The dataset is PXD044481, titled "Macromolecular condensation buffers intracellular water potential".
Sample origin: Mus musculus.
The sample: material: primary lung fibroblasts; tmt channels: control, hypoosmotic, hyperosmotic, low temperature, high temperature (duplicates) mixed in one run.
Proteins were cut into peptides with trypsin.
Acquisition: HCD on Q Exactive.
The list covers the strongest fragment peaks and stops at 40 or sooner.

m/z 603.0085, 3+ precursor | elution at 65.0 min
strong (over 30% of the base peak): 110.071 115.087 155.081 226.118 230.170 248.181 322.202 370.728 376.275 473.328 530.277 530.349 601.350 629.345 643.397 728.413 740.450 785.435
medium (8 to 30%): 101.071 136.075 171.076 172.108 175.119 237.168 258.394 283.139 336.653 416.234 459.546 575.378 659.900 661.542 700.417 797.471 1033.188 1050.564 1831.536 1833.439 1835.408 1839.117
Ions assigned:
y(1) +K[TMT6plex]: 376.275
y(2) +P: 473.328
y(2)++: 237.168
y(3) +G: 530.349
y(4) +P[Oxidation]: 643.397
y(4)++: 322.202
y(5) +P: 740.450
y(5)++: 370.728
y(6) +G: 797.471
b(2) +[TMT6plex]-GE: 416.234
b(4) +GG: 530.277
b(5) +V: 629.345
b(6) +V: 728.413
b(7) +G: 785.435
a(5): 601.350
a(6): 700.417
int. GP: 155.081
int. P[Oxidation]G: 171.076
int. PQ: 226.118
int. GPQ: 283.139
Imm-Q: 101.071
intact tag: 230.170
Assignment: [TMT6plex]-GEGGVVGPQGPP[Oxidation]GPK[TMT6plex]
Confidence: 90%
PTMs: a TMT 6/10/11-plex tag on the N-terminus, oxidation on P12 and a TMT 6/10/11-plex tag on K15
Mass error: -0.3 ppm
Protein match: Collagen alpha-1(VIII) chain (Col8a1, Q00780)
Position in protein: 415-429
Taxon: Mus musculus